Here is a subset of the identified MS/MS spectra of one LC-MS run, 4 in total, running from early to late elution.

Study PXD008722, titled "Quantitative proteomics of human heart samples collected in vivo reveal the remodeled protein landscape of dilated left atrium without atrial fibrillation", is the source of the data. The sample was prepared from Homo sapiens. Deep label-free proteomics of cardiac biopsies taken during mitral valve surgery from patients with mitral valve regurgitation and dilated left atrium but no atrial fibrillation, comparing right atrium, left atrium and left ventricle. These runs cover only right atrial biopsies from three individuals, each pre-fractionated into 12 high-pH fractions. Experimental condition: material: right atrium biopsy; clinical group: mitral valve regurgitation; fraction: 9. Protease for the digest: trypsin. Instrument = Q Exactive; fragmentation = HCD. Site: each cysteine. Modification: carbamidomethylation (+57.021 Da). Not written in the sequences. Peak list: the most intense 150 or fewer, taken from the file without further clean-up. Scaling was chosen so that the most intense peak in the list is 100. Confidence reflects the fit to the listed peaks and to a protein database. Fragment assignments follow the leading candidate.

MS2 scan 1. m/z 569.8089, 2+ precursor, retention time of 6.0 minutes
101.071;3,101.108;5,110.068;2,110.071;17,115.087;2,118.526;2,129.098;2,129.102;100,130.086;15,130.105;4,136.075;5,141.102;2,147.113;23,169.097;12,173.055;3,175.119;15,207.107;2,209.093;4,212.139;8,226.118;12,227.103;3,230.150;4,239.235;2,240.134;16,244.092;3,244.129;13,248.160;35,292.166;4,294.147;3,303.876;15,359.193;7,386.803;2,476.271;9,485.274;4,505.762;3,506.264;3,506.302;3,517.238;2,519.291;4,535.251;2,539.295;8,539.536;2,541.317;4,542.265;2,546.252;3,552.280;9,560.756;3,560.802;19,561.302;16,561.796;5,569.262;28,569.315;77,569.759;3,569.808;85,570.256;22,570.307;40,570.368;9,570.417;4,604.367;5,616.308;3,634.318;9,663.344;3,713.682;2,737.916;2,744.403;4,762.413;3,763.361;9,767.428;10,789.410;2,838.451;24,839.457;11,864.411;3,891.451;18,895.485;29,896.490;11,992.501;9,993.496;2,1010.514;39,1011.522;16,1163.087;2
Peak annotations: y1 +K 147.113 | y2 +T 248.160 | y4 +VE 476.271 | y5 +K 604.367 | y6 +Y 767.428 | y8 +GA 895.485 | y9 +N[Deamidated] 1010.514 | y9(2+) 505.762 | b2 +KN[Deamidated] 244.129 | b5 +GAY 535.251 | b6 +K 663.344 | b7 +V 762.413 | b8 +E 891.451 | b9 +T 992.501 | y1-H2O 129.102 | y1-NH3 130.086 | y2-H2O 230.150 | y3-H2O 359.193 | b2-H2O 226.118 | b2-NH3 227.103 | b5-H2O 517.238 | b7-H2O 744.403 | a1 101.108 | prec-H2O(2+) 560.802 | prec(2+) 569.808 | internal-N[Deamidated]G 173.055 | internal-N[Deamidated]GA 244.092 | internal-YK 292.166 | imm(Y) 136.075 | y1-H2O isotope 130.105 | y9(2+) isotope 506.264 | prec-H2O(2+) isotope 561.302 | prec(2+) isotope 570.307 | y8 isotope 896.490 | b9 isotope 993.496 | y9 isotope 1011.522
Candidate: KN[Deamidated]GAYKVETK (99%)
From protein: Cation-independent mannose-6-phosphate receptor (IGF2R, P11717)
Position in protein: 646-655

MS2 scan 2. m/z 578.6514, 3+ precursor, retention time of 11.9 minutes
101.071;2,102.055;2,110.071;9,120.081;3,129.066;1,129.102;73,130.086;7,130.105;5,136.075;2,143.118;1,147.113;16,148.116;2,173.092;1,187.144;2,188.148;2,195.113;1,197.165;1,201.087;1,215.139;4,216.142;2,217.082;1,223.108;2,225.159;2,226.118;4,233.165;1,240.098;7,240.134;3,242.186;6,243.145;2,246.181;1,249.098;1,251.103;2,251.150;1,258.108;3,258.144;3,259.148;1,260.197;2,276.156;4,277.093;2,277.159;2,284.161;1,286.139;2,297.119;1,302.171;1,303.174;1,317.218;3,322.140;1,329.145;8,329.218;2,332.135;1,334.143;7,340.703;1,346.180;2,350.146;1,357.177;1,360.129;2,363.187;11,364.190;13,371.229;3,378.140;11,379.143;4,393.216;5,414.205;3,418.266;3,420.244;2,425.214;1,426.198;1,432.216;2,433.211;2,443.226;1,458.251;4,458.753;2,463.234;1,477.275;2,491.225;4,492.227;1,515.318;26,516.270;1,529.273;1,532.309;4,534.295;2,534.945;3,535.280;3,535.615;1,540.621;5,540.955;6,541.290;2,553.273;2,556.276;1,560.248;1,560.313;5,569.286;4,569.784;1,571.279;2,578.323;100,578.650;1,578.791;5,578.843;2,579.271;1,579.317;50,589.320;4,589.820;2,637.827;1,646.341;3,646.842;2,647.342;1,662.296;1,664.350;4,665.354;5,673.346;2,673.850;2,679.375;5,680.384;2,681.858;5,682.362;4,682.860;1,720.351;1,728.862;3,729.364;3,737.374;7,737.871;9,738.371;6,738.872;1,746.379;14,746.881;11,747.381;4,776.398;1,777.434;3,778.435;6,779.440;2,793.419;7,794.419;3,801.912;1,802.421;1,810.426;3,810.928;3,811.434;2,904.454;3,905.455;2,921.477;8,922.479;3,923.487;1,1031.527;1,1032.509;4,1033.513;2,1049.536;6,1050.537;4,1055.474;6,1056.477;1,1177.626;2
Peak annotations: y1 +K 147.113 | y2 +I 260.197 | y3 +G 317.218 | y4 +T 418.266 | y5 +N 532.309 | y6 +F 679.375 | y7 +N 793.419 | y8 +Q 921.477 | y9 +Q 1049.536 | y10 +K 1177.626 | y10(2+) 589.320 | y11(2+) +N 646.341 | y12(2+) +A 681.858 | y13(2+) +E 746.379 | y14(2+) +K 810.426 | y14(3+) 540.621 | b2 +LK 242.186 | b3 +E 371.229 | b13(2+) 737.374 | y1-H2O 129.102 | y1-NH3 130.086 | y5-NH3(2+) 258.144 | y7-NH3 776.398 | y8-NH3 904.454 | y9-H2O 1031.527 | y9-NH3 1032.509 | y9-H2O(2+) 516.270 | y11-NH3(2+) 637.827 | y12-NH3(2+) 673.346 | y13-NH3(2+) 737.871 | y14-NH3(2+) 801.912 | b2-NH3 225.159 | b13-NH3(2+) 728.862 | internal-KEAN 443.226 | imm(Q) 101.071 | imm(E) 102.055 | imm(F) 120.081 | y1-H2O isotope 130.105 | y1 isotope 148.116 | y14(3+) isotope 540.955 | y14(3+) 2nd isotope 541.290 | y10(2+) isotope 589.820 | y11(2+) isotope 646.842 | y11(2+) 2nd isotope 647.342 | y12-NH3(2+) isotope 673.850 | y6 isotope 680.384 | y12(2+) isotope 682.362 | y12(2+) 2nd isotope 682.860 | b13-NH3(2+) isotope 729.364 | y13-NH3(2+) isotope 738.371 | y13-NH3(2+) 2nd isotope 738.872 | y13(2+) isotope 746.881 | y13(2+) 2nd isotope 747.381 | y7 isotope 794.419 | y14-NH3(2+) isotope 802.421 | y14(2+) isotope 810.928 | y14(2+) 2nd isotope 811.434 | y8-NH3 isotope 905.455 | y8 isotope 922.479 | y8 2nd isotope 923.487 | y9-NH3 isotope 1033.513 | y9 isotope 1050.537
Candidate: LKEANKQQNFNTGIK picked at isotope +1 (99%)
From protein: Spectrin alpha chain, non-erythrocytic 1 (SPTAN1, Q13813)
Position in protein: 1654-1668

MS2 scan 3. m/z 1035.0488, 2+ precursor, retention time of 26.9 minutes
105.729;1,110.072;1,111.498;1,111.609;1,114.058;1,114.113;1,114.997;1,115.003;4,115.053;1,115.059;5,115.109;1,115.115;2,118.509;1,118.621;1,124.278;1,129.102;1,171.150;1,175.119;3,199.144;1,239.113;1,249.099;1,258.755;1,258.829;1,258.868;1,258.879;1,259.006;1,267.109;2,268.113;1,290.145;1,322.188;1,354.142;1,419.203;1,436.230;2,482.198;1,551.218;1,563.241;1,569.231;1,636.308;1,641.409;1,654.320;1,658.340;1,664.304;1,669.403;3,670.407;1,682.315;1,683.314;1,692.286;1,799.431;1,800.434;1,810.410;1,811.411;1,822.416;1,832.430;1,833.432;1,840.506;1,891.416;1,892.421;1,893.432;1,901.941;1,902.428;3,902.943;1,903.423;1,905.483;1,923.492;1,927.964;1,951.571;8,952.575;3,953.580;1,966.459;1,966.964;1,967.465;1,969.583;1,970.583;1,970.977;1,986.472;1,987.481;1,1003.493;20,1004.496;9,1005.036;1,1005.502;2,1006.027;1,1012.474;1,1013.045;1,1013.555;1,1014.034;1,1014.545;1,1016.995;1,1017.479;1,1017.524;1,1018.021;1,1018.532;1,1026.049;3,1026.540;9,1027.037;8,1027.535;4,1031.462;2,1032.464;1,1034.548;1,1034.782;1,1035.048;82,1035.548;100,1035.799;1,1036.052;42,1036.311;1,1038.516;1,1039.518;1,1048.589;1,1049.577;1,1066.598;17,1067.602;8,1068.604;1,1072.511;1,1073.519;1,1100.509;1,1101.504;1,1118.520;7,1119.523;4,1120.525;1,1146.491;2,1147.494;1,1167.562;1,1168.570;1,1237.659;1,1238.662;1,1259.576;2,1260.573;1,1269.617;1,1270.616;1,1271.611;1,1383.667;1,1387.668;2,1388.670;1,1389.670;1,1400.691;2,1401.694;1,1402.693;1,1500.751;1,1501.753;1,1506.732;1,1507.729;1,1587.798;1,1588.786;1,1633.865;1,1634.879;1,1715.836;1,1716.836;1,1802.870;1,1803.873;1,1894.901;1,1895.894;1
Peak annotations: y1 +R 175.119 | y2 +F 322.188 | y3 +N 436.230 | y5 +AE 636.308 | y7 +PV 832.430 | y9 +GN 1003.493 | y10 +N[Deamidated] 1118.520 | y13 +PGK 1400.691 | y15(2+) +SR 822.416 | b2 +VV 199.144 | b6 669.403 | b9 +PGK 951.571 | b10 +N[Deamidated] 1066.598 | b12 +GN 1237.659 | b16 1633.865 | y3-NH3 419.203 | y9-NH3 986.472 | y10-H2O 1100.509 | y13-NH3 1383.667 | b10-H2O 1048.589 | b10-NH3 1049.577 | a2 171.150 | a6 641.409 | prec-H2O(2+) 1026.049 | prec-NH3(2+) 1026.540 | prec(2+) 1035.048 | b6 isotope 670.407 | y7 isotope 833.432 | b9 isotope 952.575 | b9 2nd isotope 953.580 | y9-NH3 isotope 987.481 | y9 isotope 1004.496 | y9 2nd isotope 1005.502 | prec-NH3(2+) isotope 1027.037 | prec-NH3(2+) 2nd isotope 1027.535 | prec(2+) isotope 1035.548 | prec(2+) 2nd isotope 1036.052 | b10 isotope 1067.602 | b10 2nd isotope 1068.604 | y10-H2O isotope 1101.504 | y10 isotope 1119.523 | y10 2nd isotope 1120.525 | b12 isotope 1238.662 | y13 isotope 1401.694 | y13 2nd isotope 1402.693 | b16 isotope 1634.879
Candidate: VVLNSRPGKN[Deamidated]GNPVAENFR (99%)
From protein: Prostaglandin reductase 2 (PTGR2, Q8N8N7)
Position in protein: 6-24

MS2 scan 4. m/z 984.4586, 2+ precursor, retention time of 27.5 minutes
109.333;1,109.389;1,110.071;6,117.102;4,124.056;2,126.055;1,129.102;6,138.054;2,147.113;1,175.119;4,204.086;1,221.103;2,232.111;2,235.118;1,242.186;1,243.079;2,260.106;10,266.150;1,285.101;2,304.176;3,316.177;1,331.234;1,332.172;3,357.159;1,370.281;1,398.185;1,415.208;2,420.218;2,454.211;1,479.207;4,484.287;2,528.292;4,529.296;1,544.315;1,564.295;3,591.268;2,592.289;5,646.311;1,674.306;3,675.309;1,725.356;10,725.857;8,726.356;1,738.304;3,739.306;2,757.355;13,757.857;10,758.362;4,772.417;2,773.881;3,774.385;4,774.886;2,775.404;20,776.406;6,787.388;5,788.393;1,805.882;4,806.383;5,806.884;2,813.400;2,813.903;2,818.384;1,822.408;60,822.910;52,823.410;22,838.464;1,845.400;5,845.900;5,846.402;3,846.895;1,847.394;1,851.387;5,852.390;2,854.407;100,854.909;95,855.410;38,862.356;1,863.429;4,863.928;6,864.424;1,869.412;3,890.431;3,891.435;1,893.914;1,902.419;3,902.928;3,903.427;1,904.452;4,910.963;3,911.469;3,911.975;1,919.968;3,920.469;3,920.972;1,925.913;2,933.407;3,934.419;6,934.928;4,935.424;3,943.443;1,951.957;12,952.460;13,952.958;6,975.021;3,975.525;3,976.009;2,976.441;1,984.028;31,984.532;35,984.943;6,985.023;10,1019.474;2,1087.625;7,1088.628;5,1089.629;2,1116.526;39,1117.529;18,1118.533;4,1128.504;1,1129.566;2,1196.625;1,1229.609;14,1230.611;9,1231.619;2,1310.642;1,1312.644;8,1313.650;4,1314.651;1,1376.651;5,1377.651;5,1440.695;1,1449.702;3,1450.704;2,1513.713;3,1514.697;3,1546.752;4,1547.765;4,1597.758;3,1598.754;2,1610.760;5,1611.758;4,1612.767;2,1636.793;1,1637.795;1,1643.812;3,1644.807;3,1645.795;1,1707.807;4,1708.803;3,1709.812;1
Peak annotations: y1 +R 175.119 | y4 +SSA 420.218 | y8 775.404 | y9 +D 890.431 | y10 +E 1019.474 | y11 +P 1116.526 | y12 +L 1229.609 | y13 +M[Oxidation] 1376.651 | y14 +H 1513.713 | y14(2+) 757.355 | y15 +P 1610.760 | y15(2+) 805.882 | y16 +P 1707.807 | y16(2+) 854.407 | y17(2+) +C 934.419 | b2 +VC 260.106 | b3 +P 357.159 | b4 +P 454.211 | b5 +H 591.268 | b6 +M[Oxidation] 738.304 | b7 +L 851.387 | y13-CH4SO 1312.644 | y14-CH4SO 1449.702 | y14-CH4SO(2+) 725.356 | y15-CH4SO 1546.752 | y15-CH4SO(2+) 773.881 | y16-CH4SO 1643.812 | y16-CH4SO(2+) 822.408 | y16-H2O(2+) 845.400 | y17-CH4SO(2+) 902.419 | y17-NH3(2+) 925.913 | b6-CH4SO 674.306 | b7-CH4SO 787.388 | a2 232.111 | prec-CH4SO(2+) 951.957 | internal-PH 235.118 | internal-HM[Oxidation] 285.101 | internal-PPH 332.172 | internal-HM[Oxidation]L 398.185 | internal-PPHM[Oxidation] 479.207 | internal-PPHM[Oxidation]L 592.289 | imm(H) 110.071 | b6-CH4SO isotope 675.309 | y14-CH4SO(2+) isotope 725.857 | y14-CH4SO(2+) 2nd isotope 726.356 | b6 isotope 739.306 | y14(2+) isotope 757.857 | y14(2+) 2nd isotope 758.362 | y15-CH4SO(2+) isotope 774.385 | y15-CH4SO(2+) 2nd isotope 774.886 | y8 isotope 776.406 | b7-CH4SO isotope 788.393 | y15(2+) isotope 806.383 | y15(2+) 2nd isotope 806.884 | y16-CH4SO(2+) isotope 822.910 | y16-CH4SO(2+) 2nd isotope 823.410 | y16-H2O(2+) isotope 845.900 | y16-H2O(2+) 2nd isotope 846.402 | b7 isotope 852.390 | y16(2+) isotope 854.909 | y16(2+) 2nd isotope 855.410 | y9 isotope 891.435 | y17-CH4SO(2+) isotope 902.928 | y17-CH4SO(2+) 2nd isotope 903.427 | y17(2+) isotope 934.928 | y17(2+) 2nd isotope 935.424 | prec-CH4SO(2+) isotope 952.460 | prec-CH4SO(2+) 2nd isotope 952.958 | y11 isotope 1117.529 | y11 2nd isotope 1118.533 | y12 isotope 1230.611 | y12 2nd isotope 1231.619 | y13-CH4SO isotope 1313.650 | y13-CH4SO 2nd isotope 1314.651 | y13 isotope 1377.651 | y14-CH4SO isotope 1450.704 | y15-CH4SO isotope 1547.765 | y15 isotope 1611.758 | y15 2nd isotope 1612.767 | y16-CH4SO isotope 1644.807 | y16 isotope 1708.803 | y16 2nd isotope 1709.812
Candidate: VCPPHM[Oxidation]LPEDGANLSSAR picked at isotope +1 (99%)
From protein: Mitochondrial fission factor (MFF, Q9GZY8)
Position in protein: 208-225